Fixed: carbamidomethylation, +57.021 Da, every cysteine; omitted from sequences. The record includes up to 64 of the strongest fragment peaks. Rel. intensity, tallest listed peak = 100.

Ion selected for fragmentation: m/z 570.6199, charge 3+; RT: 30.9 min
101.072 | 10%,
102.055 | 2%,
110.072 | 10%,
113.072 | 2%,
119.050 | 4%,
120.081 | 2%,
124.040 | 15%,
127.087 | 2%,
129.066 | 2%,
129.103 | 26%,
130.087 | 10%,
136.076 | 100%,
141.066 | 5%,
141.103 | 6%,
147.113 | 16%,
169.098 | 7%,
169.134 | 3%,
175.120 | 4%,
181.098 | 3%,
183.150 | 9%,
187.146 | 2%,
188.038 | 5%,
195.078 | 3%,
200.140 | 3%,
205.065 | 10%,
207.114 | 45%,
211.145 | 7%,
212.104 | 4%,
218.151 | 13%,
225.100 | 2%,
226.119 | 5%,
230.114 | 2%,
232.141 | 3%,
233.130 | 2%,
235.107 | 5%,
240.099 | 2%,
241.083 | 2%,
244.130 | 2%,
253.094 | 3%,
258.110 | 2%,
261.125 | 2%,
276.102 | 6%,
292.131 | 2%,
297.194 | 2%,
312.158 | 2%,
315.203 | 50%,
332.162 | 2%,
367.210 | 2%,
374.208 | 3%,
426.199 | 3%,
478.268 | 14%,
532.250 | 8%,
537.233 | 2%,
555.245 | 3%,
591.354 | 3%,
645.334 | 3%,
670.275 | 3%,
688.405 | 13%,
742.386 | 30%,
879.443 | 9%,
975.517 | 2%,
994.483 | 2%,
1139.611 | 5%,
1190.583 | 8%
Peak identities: 101.072 (imm. Q) | 102.055 (imm. E) | 129.103 (y1-H2O) | 130.087 (y1-NH3) | 136.076 (imm. Y) | 141.103 (int(PA-CO)) | 147.113 (y1) | 169.098 (int(PA)) | 183.150 (int(PL-CO)) | 200.140 (y2-H2O) | 207.114 (a2) | 211.145 (int(PL)) | 218.151 (y2) | 230.114 (int(QE-CO)) | 233.130 (int(YP-CO)) | 235.107 (b2) | 240.099 (int(QE-H2O)) | 244.130 (int(DK)) | 258.110 (int(QE)) | 261.125 (int(YP)) | 292.131 (int(YQ)) | 297.194 (y3-H2O) | 315.203 (y3) | 332.162 (int(YPA)) | 374.208 (int(PLY)) | 478.268 (y4) | 591.354 (y5) | 688.405 (y6) | 975.517 (y9)
Best match: AYQEDKADTPLYPAK (firm, 99%)
Molecular formula: C77H116N18O26; Precursor mass error: +4.1 ppm; Explained intensity: 67%; Backbone bonds with an ion: 8 of 14; Protein: Glutamate synthase (NADPH), homotetrameric (HMPREF9195_00911, A0AA87TGR8); Location: 309-323

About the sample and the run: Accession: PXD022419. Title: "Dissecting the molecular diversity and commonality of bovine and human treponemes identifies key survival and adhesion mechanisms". The sample: material: cell pellet. Peptides were produced with trypsin as the protease. The peptides were measured on Q Exactive.